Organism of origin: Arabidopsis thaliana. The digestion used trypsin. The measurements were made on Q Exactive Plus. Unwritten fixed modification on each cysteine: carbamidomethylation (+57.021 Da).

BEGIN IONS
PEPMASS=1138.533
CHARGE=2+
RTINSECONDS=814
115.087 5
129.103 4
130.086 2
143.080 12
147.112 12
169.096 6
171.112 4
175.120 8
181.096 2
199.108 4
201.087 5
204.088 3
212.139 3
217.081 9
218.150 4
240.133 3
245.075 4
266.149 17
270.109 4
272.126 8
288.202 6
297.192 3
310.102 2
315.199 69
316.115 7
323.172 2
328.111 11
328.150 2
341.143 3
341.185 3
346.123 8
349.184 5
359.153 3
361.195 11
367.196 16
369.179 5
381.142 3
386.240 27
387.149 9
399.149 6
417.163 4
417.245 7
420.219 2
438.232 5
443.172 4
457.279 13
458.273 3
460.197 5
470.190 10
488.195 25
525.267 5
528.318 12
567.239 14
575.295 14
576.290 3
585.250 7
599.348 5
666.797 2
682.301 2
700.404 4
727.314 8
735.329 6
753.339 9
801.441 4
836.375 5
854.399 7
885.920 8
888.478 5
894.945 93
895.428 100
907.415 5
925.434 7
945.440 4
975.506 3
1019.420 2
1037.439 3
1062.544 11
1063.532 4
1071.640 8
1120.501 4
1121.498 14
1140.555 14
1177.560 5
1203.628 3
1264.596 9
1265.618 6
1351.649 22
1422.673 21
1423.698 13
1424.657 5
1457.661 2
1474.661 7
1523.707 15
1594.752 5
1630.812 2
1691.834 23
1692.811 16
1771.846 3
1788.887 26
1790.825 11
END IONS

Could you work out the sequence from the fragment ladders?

With m/z 1138.533 and charge 2+, the precursor has a neutral mass of 2275.051 Da.

y series | from C-terminus | start H2O + H+ (19.018):
y1 147.112: +128.094 = K
y2 218.150: +71.038 = A
y3 315.199: +97.049 = P
y4 386.240: +71.041 = A
y5 457.279: +71.039 = A
y6 528.318: +71.039 = A
y7 599.348: +71.030 = A
y8 700.404: +101.056 = T
y9 801.441: +101.037 = T
y10 888.478: +87.037 = S
y11 975.506: +87.028 = S
y12 1062.544: +87.038 = S
y13 1177.560: +115.016 = D
y14 1264.596: +87.036 = S
y16 1422.673: +158.077 = a gap that could be A + S, or G + T
y17 1523.707: +101.034 = T
y18 1594.752: +71.045 = A
Difference between MH+ and the last y ion: 681.31 = residues left unassigned

The b ions, taken from the N-terminus, build up from a proton (1.007):
b2 143.080: +142.073 = maybe A + A
b3 272.126: +129.046 = E
b4 387.149: +115.023 = D
b5 488.195: +101.046 = T
b6 585.250: +97.055 = P
b7 682.301: +97.051 = P
b8 753.339: +71.038 = A
b9 854.399: +101.060 = T
b10 925.434: +71.035 = A

Given the precursor mass, the b ion at 925.434 and the y ion at 1264.596 break bonds that are 87.04 apart: S

Together the steps give {142.073}EDTPPATASSDSSSTTAAAAPAK, with each open stretch written as its mass.

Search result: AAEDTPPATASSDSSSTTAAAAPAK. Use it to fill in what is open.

AA weighs 142.074, for the gap of 142.073.
Calculated mass 2275.045 Da; observed 2275.051 Da.

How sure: firm
Ions assigned:
- a2, 115.087
- y1-H2O, 129.103
- y1-NH3, 130.086
- b2, 143.080
- y1, 147.112
- internal-PA, 169.096
- internal-TP-CO, 171.112
- internal-TP-H2O, 181.096
- internal-TP, 199.108
- internal-AE, 201.087
- internal-DT, 217.081
- y2, 218.150
- internal-AAP, 240.133
- internal-ED, 245.075
- internal-PPA, 266.149
- b3, 272.126
- y3-H2O, 297.192
- y3, 315.199
- internal-AED, 316.115
- internal-EDT-H2O, 328.111
- internal-EDT, 346.123
- a4, 359.153
- internal-TPPA, 367.196
- y4, 386.240
- b4, 387.149
- internal-AEDT, 417.163
- internal-PPATA, 438.232
- y5, 457.279
- b5-H2O, 470.190
- b5, 488.195
- internal-PPATAS, 525.267
- y6, 528.318
- b6-H2O, 567.239
- b6, 585.250
- y7, 599.348
- b7, 682.301
- y8, 700.404
- b8-H2O, 735.329
- b8, 753.339
- y9, 801.441
- b9-H2O, 836.375
- b9, 854.399
- y20-H2O++, 885.920
- y10, 888.478
- y20++, 894.945
- b10-H2O, 907.415
- b10, 925.434
- y21++, 945.440
- y11, 975.506
- y12, 1062.544
- y13, 1177.560
- y14, 1264.596
- y15, 1351.649
- y16, 1422.673
- y17, 1523.707
- y18, 1594.752
- y19, 1691.834
- y20-NH3, 1771.846
- y20, 1788.887